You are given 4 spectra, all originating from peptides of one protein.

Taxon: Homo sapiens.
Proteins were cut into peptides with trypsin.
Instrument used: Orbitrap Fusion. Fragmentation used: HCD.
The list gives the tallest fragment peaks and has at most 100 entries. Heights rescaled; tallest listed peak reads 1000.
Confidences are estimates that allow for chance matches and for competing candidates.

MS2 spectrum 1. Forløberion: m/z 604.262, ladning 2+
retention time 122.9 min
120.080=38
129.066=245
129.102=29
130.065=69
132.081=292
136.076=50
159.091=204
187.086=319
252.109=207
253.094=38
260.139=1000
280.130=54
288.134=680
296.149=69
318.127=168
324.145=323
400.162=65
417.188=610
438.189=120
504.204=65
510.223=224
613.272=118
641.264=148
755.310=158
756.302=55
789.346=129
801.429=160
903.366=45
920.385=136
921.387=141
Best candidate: TWMWWHNF, 98%
Labelled peaks:
mz,ion
120.080,imm. F
159.091,imm. W
252.109,HN internal
260.139,a(2)
280.130,y(2)
288.134,b(2)
296.149,WH-CO internal
318.127,WM internal
324.145,WH internal
400.162,y(3)-NH3
417.188,y(3)
438.189,WHN internal
504.204,WMW internal
510.223,WWH internal
641.264,MWWH internal
789.346,y(5)
903.366,y(6)-NH3
920.385,y(6)
921.387,y(6) M+1

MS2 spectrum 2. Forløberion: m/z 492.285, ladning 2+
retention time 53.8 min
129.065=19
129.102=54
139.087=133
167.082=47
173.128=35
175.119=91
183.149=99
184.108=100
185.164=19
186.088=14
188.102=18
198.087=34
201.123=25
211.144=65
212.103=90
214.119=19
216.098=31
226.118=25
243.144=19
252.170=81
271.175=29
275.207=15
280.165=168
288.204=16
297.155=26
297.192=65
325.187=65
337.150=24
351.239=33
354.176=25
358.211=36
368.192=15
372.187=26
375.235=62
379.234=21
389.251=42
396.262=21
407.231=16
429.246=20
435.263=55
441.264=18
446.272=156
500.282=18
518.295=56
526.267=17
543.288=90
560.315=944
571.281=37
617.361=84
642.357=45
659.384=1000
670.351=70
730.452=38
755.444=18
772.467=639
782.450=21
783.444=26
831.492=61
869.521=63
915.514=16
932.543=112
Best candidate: (+57.02)-GPLVNASLR, 85%
Labelled peaks:
mz,ion
173.128,SL-CO internal
175.119,y(1)
183.149,PL-CO internal
184.108,a(2)
186.088,NA internal
201.123,SL internal
211.144,PL internal
212.103,b(2)
214.119,VN internal
271.175,y(2)-NH3
288.204,y(2)
297.192,a(3)
325.187,b(3)
358.211,y(3)-NH3
372.187,VNAS internal
375.235,y(3)
429.246,y(4)-NH3
435.263,y(8)²⁺
446.272,y(4)
543.288,y(5)-NH3
560.315,y(5)
642.357,y(6)-NH3
659.384,y(6)
755.444,y(7)-NH3
772.467,y(7)
869.521,y(8)

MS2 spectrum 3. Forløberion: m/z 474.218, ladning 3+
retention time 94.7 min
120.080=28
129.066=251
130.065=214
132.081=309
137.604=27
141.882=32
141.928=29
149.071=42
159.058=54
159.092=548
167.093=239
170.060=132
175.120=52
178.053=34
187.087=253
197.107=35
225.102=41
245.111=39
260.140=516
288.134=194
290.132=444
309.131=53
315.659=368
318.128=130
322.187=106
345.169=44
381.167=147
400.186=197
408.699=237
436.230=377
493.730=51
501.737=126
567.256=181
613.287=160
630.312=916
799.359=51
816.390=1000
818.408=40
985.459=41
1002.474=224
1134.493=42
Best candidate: TWMWWH(+57.02)NFR, 90%
Labelled peaks:
mz,ion
120.080,imm. F
159.092,imm. W
175.120,y(1)
260.140,a(2)
288.134,b(2)
290.132,WM-CO internal
309.131,H(+57.02)N internal
315.659,y(4)²⁺
318.128,WM internal
322.187,y(2)
381.167,WH(+57.02) internal
400.186,y(5)-NH3²⁺
408.699,y(5)²⁺
436.230,y(3)
501.737,y(6)²⁺
567.256,y(7)²⁺
613.287,y(4)-NH3
630.312,y(4)
799.359,y(5)-NH3
816.390,y(5)
1002.474,y(6)

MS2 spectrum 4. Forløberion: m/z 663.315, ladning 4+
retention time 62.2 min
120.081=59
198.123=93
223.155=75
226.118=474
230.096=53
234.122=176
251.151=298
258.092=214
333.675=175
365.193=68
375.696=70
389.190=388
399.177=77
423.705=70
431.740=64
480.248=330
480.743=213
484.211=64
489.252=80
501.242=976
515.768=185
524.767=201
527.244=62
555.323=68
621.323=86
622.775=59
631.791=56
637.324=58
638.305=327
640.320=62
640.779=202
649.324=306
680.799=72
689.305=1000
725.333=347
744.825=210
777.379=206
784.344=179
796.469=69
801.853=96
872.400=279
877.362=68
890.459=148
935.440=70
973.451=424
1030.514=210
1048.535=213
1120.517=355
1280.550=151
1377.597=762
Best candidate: LHNFHQLSAPQPC(+57.02)FTFSHPNRD, 99%
Labelled peaks:
mz,ion
120.081,imm. F
198.123,PQ-CO internal
223.155,a(2)
226.118,PQ internal
230.096,PC(+57.02)-CO internal
251.151,b(2)
258.092,PC(+57.02) internal
365.193,b(3)
389.190,b(6)²⁺
399.177,HNF internal
480.248,b(8)-H2O²⁺
480.743,b(8)-NH3²⁺
484.211,y(4)-NH3
489.252,b(8)²⁺
501.242,y(4)
515.768,b(9)-H2O²⁺
524.767,b(9)²⁺
621.323,a(5)
637.324,b(11)²⁺
638.305,y(5)
640.779,y(10)²⁺
649.324,b(5)
689.305,y(11)²⁺
725.333,y(6)
744.825,y(12)-NH3²⁺
777.379,b(6)
801.853,y(13)²⁺
872.400,y(7)
890.459,b(7)
973.451,y(8)
1030.514,b(9)-H2O
1048.535,b(9)
1120.517,y(9)
1280.550,y(10)
1377.597,y(11)

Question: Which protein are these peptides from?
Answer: Protein arginine N-methyltransferase 5 (PRMT5, O14744).

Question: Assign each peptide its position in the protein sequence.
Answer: TWMWWHNF (185-192), TWMWWHNFR (185-193), GPLVNASLR (369-377), LHNFHQLSAPQPCFTFSHPNRD (506-527).

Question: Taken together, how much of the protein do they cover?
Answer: They account for 40 of the protein's 637 residues (6%).